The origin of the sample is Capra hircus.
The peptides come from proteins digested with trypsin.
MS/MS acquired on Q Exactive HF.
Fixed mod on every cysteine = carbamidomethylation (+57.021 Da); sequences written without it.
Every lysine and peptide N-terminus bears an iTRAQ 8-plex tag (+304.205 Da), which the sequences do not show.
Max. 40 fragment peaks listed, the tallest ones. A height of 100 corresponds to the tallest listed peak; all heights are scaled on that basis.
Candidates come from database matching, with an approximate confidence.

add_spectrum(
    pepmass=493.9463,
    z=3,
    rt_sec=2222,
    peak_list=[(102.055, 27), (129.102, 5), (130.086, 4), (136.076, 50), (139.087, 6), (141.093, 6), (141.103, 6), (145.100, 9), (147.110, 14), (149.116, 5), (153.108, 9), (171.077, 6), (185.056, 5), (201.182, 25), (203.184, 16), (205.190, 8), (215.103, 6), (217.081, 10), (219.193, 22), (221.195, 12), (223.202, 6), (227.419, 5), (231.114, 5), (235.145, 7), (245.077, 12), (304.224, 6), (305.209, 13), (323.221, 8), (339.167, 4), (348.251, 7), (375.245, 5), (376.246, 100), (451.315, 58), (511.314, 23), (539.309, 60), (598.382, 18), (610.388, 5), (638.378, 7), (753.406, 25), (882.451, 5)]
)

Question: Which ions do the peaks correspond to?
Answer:
376.246 b1
539.309 b2
451.315 y1
136.076 imm Y
102.055 imm E
753.406 b4
511.314 a2
598.382 y2
305.209 tag ion
245.077 int. DE
217.081 int. DE-CO
638.378 b3
348.251 a1
215.103 int. VD
882.451 b5
610.388 a3

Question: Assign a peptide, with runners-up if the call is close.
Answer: AYVDEFK
Est. probability: 99%

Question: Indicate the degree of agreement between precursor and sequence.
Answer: Calc. m/z 493.9483, error -4.0 ppm.

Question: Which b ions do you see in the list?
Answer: b1, b2, b3, b4 and b5.